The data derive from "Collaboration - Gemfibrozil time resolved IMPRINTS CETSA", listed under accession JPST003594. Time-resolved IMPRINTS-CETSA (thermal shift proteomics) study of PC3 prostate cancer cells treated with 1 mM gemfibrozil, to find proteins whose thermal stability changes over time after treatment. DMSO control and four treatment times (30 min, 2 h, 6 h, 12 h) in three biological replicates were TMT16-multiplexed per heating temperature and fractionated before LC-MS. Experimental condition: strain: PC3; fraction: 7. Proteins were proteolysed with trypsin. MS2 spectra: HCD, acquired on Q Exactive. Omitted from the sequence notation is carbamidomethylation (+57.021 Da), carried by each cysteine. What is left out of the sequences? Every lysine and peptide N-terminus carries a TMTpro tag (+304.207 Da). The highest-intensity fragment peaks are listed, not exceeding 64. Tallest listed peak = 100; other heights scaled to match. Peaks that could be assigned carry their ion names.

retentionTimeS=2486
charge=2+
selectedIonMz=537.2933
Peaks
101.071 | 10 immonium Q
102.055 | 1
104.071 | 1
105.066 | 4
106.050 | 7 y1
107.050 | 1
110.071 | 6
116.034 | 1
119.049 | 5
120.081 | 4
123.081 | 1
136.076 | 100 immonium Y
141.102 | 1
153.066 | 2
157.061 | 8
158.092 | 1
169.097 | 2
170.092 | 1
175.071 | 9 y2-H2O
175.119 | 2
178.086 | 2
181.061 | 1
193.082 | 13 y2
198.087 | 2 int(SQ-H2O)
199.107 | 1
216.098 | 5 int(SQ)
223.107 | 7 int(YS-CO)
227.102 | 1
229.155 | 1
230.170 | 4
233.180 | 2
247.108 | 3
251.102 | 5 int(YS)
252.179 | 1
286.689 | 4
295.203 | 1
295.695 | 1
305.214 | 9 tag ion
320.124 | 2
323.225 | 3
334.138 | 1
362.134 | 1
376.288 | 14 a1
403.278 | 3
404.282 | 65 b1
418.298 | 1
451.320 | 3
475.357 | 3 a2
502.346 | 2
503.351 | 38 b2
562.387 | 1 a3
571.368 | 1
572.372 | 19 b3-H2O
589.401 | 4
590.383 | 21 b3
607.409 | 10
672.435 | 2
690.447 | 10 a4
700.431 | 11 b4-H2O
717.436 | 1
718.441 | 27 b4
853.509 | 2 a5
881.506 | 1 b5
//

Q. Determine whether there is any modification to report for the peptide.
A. No reportable modification.

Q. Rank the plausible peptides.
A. VVSQYSS
ID confidence: secure, 98%
Could also be: none close

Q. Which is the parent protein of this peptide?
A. T-complex protein 1 subunit delta (CCT4, P50991), residues 175 to 181.

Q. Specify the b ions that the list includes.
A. b1, b2, b3, b4 and b5.

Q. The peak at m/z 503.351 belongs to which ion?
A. Identity of m/z 503.351: b2 - the first 2 residues (VV), charge 1+.

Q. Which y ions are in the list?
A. y1 and y2.